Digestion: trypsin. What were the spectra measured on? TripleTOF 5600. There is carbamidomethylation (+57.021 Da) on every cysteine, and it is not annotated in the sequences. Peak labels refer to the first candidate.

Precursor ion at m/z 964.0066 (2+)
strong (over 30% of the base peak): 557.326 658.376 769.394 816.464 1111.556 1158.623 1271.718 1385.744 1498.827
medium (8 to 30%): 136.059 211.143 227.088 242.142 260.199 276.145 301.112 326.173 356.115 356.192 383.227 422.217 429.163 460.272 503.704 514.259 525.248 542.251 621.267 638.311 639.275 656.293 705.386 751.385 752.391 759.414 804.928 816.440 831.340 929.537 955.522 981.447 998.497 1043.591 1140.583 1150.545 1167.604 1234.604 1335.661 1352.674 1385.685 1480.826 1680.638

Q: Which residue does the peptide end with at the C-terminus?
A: That is lysine (K).

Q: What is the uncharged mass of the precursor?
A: 1925.999 Da, from (m/z − 1.00728) × 2.

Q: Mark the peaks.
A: int(PL) = 211.143, b3 = 301.112, int(QLN) = 356.192, int(TPLA) = 383.227, y4 = 460.272, a5 = 514.259, b5 = 542.251, y5 = 557.326, b6-NH3 = 639.275, b6 = 656.293, y6 = 658.376, b7-H2O = 751.385, y7 = 759.414, b7 = 769.394, y15-H2O 2+ = 804.928, y8 = 816.440, y9 = 929.537, y10 = 1043.591, b10 = 1111.556, y11-H2O = 1140.583, b11-H2O = 1150.545, y13 = 1385.744, y14-H2O = 1480.826, y14 = 1498.827

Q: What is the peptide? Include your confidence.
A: DGQQLNLDNIGTTPLAEK, 99%

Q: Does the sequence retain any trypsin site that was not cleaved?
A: None present.

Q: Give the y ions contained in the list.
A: y4, y5, y6, y7, y8, y9, y10, y13 and y14.

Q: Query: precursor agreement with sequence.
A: The m/z should be 963.9920 in theory, so the error is +15.2 ppm.